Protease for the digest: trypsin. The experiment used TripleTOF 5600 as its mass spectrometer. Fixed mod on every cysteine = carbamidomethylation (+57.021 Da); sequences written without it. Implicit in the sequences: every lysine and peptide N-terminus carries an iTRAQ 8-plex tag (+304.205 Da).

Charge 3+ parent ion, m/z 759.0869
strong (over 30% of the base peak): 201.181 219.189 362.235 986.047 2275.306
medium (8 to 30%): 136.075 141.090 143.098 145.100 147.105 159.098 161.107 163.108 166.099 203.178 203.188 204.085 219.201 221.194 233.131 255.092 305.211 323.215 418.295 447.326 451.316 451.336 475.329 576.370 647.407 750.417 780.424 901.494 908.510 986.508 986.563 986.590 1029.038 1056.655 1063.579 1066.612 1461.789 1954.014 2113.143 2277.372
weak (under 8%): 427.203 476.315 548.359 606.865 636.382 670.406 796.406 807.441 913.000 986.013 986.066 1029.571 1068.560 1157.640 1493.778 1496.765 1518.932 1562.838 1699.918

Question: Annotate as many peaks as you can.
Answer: y1+ = 451.32, y7++ = 606.87, y10++ = 750.42, y12+ = 1699.92, b1+ = 362.24, b3+ = 576.37, b4+ = 647.41, b11+ = 1461.79, b12+ = 1562.84, b14++ = 913.00, a2+ = 447.33, Y immonium = 136.08, cleaved tag = 305.21

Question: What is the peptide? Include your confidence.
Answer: GLTAETADRIETYVK (0.99)